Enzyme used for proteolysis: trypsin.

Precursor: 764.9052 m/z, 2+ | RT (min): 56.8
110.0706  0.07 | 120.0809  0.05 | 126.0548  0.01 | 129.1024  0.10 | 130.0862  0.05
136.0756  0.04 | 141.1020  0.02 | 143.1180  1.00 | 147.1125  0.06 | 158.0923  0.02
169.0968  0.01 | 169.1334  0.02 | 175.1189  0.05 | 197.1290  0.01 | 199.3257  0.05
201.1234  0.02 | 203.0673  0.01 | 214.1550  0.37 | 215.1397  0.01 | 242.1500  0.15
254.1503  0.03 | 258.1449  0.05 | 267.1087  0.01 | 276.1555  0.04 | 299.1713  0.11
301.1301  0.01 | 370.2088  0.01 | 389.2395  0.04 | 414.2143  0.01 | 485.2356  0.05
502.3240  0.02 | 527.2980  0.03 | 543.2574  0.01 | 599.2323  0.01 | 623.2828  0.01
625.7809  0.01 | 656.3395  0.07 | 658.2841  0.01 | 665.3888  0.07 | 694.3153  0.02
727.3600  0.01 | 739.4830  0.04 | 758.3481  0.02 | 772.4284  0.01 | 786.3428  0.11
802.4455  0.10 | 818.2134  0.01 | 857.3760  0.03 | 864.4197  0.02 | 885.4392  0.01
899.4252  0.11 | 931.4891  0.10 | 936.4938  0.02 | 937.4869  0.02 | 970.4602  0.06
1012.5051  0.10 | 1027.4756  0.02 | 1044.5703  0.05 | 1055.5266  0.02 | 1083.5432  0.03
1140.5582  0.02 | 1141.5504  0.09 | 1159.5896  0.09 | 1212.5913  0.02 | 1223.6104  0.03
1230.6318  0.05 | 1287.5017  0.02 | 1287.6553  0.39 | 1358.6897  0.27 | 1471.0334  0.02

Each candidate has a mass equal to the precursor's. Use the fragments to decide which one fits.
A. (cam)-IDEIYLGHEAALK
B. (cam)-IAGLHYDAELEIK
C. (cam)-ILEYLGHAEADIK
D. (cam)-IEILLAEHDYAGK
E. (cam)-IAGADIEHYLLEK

(E)
The matched b and y ions number 2 for A, 10 for B, 3 for C, 2 for D and 20 for E.

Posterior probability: 85%
Ion assignments:
imm H 110.0706
y1-H2O 129.1024
y1-NH3 130.0862
imm Y 136.0756
a1 143.1180
y1 147.1125
a2 214.1550
b2 242.1500
y2-H2O 258.1449
int EH 267.1087
y2 276.1555
b3 299.1713
int HY 301.1301
b4 370.2088
y3 389.2395
int HYL 414.2143
b5 485.2356
y4 502.3240
int HYLL 527.2980
int IEHY 543.2574
y5 665.3888
b7 727.3600
y6 802.4455
b8 864.4197
y7 931.4891
b9 1027.4756
y8 1044.5703
b10 1140.5582
y9 1159.5896
y10 1230.6318
y11 1287.6553
y12 1358.6897